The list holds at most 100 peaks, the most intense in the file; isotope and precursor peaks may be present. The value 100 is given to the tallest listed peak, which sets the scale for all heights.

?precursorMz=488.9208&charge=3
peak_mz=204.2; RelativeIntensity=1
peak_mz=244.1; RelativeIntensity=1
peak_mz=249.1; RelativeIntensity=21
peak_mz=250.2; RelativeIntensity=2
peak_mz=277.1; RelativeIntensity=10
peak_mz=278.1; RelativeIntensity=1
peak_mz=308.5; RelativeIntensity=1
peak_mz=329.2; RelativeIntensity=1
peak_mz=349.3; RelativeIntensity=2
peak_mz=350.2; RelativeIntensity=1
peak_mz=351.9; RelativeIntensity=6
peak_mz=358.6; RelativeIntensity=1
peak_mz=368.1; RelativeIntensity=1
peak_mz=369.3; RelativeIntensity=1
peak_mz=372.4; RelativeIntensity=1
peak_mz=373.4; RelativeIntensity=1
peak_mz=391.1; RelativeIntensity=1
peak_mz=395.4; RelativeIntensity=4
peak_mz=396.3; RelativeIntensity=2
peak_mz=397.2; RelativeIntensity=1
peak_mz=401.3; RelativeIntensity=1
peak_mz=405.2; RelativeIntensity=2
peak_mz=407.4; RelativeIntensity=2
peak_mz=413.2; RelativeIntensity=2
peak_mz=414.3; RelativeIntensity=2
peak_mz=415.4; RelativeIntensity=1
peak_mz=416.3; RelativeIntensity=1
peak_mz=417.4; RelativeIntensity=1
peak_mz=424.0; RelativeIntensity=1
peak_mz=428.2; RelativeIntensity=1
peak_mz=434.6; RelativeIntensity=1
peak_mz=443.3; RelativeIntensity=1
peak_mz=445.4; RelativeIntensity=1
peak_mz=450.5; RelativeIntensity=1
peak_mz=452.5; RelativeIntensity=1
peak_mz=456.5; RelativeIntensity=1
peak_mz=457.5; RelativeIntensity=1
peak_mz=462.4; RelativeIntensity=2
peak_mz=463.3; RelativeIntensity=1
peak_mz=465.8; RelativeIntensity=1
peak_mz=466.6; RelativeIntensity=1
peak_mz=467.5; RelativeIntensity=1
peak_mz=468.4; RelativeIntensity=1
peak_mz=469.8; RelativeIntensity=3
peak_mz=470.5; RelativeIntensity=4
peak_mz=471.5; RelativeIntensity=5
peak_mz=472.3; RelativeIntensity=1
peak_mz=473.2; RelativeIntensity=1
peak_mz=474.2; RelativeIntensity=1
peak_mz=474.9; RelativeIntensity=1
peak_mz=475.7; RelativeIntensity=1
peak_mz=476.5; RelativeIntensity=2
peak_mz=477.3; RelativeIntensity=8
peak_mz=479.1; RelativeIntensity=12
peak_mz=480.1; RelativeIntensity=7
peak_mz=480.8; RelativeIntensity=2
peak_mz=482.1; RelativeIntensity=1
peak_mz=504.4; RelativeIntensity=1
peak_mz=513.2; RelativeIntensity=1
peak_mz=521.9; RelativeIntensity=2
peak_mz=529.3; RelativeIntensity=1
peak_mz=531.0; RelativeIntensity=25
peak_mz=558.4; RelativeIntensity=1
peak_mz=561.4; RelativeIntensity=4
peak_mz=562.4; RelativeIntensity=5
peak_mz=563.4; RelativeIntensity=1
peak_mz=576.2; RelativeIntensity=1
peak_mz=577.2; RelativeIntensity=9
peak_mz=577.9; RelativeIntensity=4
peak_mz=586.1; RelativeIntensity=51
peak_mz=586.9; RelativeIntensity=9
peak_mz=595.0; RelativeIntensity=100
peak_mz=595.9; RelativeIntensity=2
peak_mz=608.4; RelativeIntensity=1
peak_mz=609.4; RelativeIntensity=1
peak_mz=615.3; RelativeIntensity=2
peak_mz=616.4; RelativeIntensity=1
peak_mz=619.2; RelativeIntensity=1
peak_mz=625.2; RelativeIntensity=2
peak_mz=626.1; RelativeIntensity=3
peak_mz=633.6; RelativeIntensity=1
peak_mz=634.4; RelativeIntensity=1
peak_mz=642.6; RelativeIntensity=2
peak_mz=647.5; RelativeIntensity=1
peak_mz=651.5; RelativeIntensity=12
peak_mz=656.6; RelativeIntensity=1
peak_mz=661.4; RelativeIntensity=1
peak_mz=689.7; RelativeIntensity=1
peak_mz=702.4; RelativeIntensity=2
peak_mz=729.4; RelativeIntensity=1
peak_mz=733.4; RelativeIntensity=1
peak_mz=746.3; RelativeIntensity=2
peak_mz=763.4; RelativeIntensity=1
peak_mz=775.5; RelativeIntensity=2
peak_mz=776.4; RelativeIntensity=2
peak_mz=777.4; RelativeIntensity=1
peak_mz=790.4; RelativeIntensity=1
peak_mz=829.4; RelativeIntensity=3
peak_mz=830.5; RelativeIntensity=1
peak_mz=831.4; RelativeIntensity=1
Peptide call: YLQTQESGWKPK [0.99]
Mods: none
Calculated mass: 1463.7409 Da
Mass error: -0.2 ppm
Cleavages seen: 5 of 11
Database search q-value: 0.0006
Observed mass: 1463.741 Da
Assigned peaks: a2 at 249.1, b2 at 277.1, y6^2 at 351.9, b3 at 405.2, y9^2 at 531.0, y10-H2O^2 or y10-NH3^2 at 586.1, y10^2 at 595.0, y5 at 615.3, y5 isotope at 616.4, y11^2 at 651.5

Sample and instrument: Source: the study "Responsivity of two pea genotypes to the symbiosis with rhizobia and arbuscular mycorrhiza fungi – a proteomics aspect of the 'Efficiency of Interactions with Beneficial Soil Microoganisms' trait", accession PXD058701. The analysed material came from Lathyrus oleraceus. Conditions of this sample: strain: k-3358 (low responsive); material: root; treatment: Rhizobium leguminosarum bv. viciae RCAM 1026 + arbuscular mycorrhizal fungi; time: 4 weeks growth; medium: non-sterile soil. Proteolysis: trypsin. Spectra were recorded on LTQ Orbitrap using CID fragmentation. Low-resolution MS/MS; allow 0.5 m/z on fragment masses.